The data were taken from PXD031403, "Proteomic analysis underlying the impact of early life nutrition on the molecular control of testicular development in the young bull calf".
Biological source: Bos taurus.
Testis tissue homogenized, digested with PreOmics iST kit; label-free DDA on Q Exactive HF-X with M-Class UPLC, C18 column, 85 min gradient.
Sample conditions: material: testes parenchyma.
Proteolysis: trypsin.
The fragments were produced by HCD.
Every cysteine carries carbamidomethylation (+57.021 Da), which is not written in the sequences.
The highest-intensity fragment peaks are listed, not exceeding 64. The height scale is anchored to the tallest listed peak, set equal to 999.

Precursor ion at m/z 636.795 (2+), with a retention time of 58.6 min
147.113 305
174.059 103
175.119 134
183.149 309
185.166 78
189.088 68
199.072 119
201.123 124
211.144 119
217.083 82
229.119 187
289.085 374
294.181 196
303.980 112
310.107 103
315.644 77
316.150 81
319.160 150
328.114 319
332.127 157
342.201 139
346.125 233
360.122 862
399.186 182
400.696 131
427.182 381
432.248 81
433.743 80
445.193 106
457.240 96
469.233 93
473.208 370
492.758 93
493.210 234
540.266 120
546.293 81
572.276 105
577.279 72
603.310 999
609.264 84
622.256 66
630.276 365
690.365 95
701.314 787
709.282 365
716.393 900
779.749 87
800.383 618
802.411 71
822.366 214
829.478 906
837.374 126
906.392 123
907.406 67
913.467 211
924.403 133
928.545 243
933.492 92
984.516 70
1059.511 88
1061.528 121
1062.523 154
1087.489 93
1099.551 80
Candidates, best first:
- (+42.01)-MDALVAHCSAR [99%]
Elemental formula: C51H85N17O17S2; Calculated monoisotopic mass: 1271.5751 Da; Matched intensity: 33%; Bonds covered: 7 of 10; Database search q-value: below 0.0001; Precursor neutral mass: 1271.575 Da; Residues the ladder does not order: H7-A10
Identified fragments: 360.122 = b(3), 701.314 = y(6), 800.383 = y(7), 289.085 = b(2), 473.208 = b(4), 630.276 = y(5), 913.467 = y(8), 332.127 = a(3), 175.119 = y(1), 400.696 = y(7)²⁺, 572.276 = b(5), 174.059 = b(1), 457.240 = y(8)²⁺, 492.758 = y(9)²⁺, 315.644 = y(5)²⁺, 984.516 = y(9)